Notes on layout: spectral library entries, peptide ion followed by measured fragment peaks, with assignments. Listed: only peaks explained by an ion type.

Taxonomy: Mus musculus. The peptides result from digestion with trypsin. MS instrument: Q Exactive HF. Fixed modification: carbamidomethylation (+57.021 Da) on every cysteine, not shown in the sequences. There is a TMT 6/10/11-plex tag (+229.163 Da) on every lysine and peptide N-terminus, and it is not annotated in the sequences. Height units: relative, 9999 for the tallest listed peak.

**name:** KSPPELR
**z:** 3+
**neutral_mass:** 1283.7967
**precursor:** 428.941
Mass|Rel. Int.|label
112.087|1089|immonium R-NH3
158.093|2046|y1-NH3
175.119|7696|y1
230.171|9999|cleaved tag
271.177|915|y2-NH3
288.203|6718|y2
294.218|1145|b1^2
324.155|541|internal-PPE
328.729|673|b2-H2O^2
337.734|4584|b2^2
386.261|694|b3^2
499.308|3044|b5^2
514.301|832|y4
594.325|760|y5-NH3
611.352|1775|y5
698.386|1290|y6
$$$$
Match probability: 0.98